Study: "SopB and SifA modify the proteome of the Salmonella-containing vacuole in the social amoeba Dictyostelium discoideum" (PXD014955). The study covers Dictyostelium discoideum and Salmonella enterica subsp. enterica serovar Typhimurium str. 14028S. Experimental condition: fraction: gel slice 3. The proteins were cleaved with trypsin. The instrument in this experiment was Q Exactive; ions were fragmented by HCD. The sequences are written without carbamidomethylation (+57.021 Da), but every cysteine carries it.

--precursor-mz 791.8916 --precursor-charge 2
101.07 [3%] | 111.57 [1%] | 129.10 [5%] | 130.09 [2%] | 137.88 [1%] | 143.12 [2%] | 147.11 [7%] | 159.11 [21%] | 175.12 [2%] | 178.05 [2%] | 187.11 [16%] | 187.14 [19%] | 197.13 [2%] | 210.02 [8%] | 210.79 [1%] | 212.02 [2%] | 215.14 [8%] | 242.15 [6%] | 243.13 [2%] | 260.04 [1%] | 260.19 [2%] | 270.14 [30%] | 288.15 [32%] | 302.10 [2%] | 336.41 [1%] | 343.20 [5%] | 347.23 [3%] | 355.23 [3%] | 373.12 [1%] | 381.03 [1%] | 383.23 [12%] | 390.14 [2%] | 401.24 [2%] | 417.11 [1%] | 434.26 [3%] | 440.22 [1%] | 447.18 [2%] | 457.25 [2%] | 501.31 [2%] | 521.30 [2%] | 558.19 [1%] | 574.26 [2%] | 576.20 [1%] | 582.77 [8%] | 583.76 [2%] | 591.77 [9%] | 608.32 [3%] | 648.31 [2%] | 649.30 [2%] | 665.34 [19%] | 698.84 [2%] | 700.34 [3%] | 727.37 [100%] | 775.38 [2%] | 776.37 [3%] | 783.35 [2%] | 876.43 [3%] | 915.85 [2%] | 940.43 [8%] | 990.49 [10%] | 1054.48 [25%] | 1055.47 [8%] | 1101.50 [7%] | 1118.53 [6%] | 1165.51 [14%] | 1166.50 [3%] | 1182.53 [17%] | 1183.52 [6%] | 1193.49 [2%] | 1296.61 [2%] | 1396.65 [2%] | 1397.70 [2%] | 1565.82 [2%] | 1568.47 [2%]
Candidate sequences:
#1 SVTIQNM[+15.9949]QGSSSSLK 0.99
Mods: oxidation on M7
Theoretical neutral mass: 1581.7668 Da
Matched intensity: 60%
Backbone bonds with an ion: 11 of 14
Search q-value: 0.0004
Source protein: Uncharacterized protein (DDB_G0273247, Q557C7)
Protein positions: 553-567
Precursor neutral mass: 1581.769 Da
Order taken from the database: S1-V2, M7-Q8
Ions assigned: y1 = 147.11, y2 = 260.19, y3 = 347.23, y4 = 434.26, y6 = 608.32, y7 = 665.34, y9 = 940.43, y10 = 1054.48, y11 = 1182.53, y11²⁺ = 591.77, y12²⁺ = 648.31, y13²⁺ = 698.84, b2 = 187.11, b3 = 288.15, b4 = 401.24, y1-H2O = 129.10, y1-NH3 = 130.09, y8-H2O = 775.38, y8-NH3 = 776.37, y9-CH4SO = 876.43, y11-CH4SO = 1118.53, y11-NH3 = 1165.51, y11-H2O²⁺ = 582.77, b3-H2O = 270.14, b4-H2O = 383.23, a2 = 159.11, internal TI-CO = 187.14, internal TI-H2O = 197.13, internal TI = 215.14, internal IQ = 242.15, internal TIQ = 343.20, internal QNM[+15.9949] = 390.14, Q immonium = 101.07